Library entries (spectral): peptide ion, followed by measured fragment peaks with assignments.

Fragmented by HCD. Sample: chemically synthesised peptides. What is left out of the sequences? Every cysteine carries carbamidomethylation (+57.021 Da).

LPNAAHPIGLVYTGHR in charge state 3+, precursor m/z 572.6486
110.071|4 imm H
136.075|6 imm Y
175.118|6 y1
183.149|13 a2
189.086|3
211.144|10 b2
212.102|3 internal-PN
283.140|2 internal-PNA
317.158|8 y5^2+
337.191|12
351.189|9 b7^2+
354.175|3 internal-PNAA
366.693|5 y6^2+
369.198|12 y3
379.701|4
393.733|20
394.181|5 internal-NAAH
396.222|3 b4
407.732|7 b8^2+
422.242|3
436.241|20 b9^2+
451.745|3 y8^2+
470.245|20 y4
471.779|3
478.786|7
485.775|9
491.234|11 internal-PNAAH
492.784|13 b10^2+
502.604|3 y14^3+
528.319|3
528.950|5
529.281|7
534.954|100 y15^3+
542.316|6 b11^2+
556.813|20 y10^2+
566.645|5 precursor-H2O^3+
566.977|8 precursor-NH3^3+
576.327|4 a6
586.293|3
604.319|16 b6
624.809|5
625.343|8 y11^2+
633.309|42 y5
660.860|5 y12^2+
681.344|3
696.380|11 y13^2+
701.376|3 b7
715.360|2
732.377|18 y6
744.889|3 y14-NH3^2+
750.878|5
753.400|41 y14^2+
758.881|5
793.417|3 y15-NH3^2+
801.927|46 y15^2+
845.469|3 y7
871.472|7 b9
872.492|3
902.482|29 y8
970.545|4
984.562|7 b10
1015.566|2 y9
1083.628|5 b11
1112.620|14 y10
Certainty: 99%

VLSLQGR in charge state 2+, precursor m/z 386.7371
112.087|5 imm R-NH3
113.071|1
115.087|4
116.071|3
129.102|3
131.118|2
155.118|2
157.109|1 y1-H2O
158.092|14 y1-NH3
168.077|2
172.108|2
173.128|25 internal-LS-CO
175.119|21 y1
183.112|2 internal-LS-H2O
185.104|2
185.165|56 a2
186.087|3 internal-QG
201.123|13 internal-LS
203.114|1
213.160|10 b2
215.115|4 y2-NH3
218.150|2
225.123|1
232.140|9 y2
242.150|5 internal-LQ
255.145|3
282.152|3
282.188|2
283.138|3
296.197|2
301.150|1
308.136|1
311.172|1 internal-SLQ-H2O
325.161|11
326.145|12
329.182|5 internal-SLQ
331.234|1
342.188|2 y3-H2O
343.172|13 y3-NH3
360.199|15 y3
369.186|1
438.245|2
439.230|2
456.256|2 y4-NH3
473.283|15 y4
525.277|1
526.267|1
530.304|3
542.305|4 y5-H2O
543.289|5 y5-NH3
560.315|100 y5
570.299|5
655.387|5 y6-H2O
673.399|21 y6
Certainty: 99%

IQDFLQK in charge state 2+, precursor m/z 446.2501
120.081|12 imm F
129.102|22 y1-H2O
130.086|12 y1-NH3
131.118|55
147.113|21 y1
157.097|4
174.055|5
175.119|4
208.097|14
214.155|5 a2
225.123|25 b2-NH3
226.083|3
227.065|4
233.165|4 internal-FL-CO
235.108|15 internal-DF-CO
239.150|8
240.134|14
242.150|50 b2
244.093|19 internal-QD
257.161|33 y2-H2O
258.144|55 y2-NH3
261.160|6 internal-FL
263.102|46 internal-DF
275.171|50 y2
288.203|8
346.139|3
353.219|8
357.177|13 b3
371.231|3 y3-NH3
373.151|6
374.134|13
376.186|27 internal-DFL
380.703|20 y6-H2O^2+
388.255|37 y3
389.207|4
389.266|5
391.161|28 internal-QDF
393.212|5
417.251|4
459.223|15
476.250|8 a4
486.235|8 b4-H2O
487.220|17 b4-NH3
504.245|20 b4
518.297|4 y4-NH3
521.272|3
535.324|42 y4
546.288|15
614.292|8
632.305|8
633.322|11 y5-NH3
642.432|3
650.351|100 y5
700.322|3
719.332|4
729.462|7
736.364|8
743.373|4
744.360|7
760.399|22 y6-H2O
761.384|87 y6-NH3
778.409|71 y6
784.469|3
793.384|38
Certainty: 99%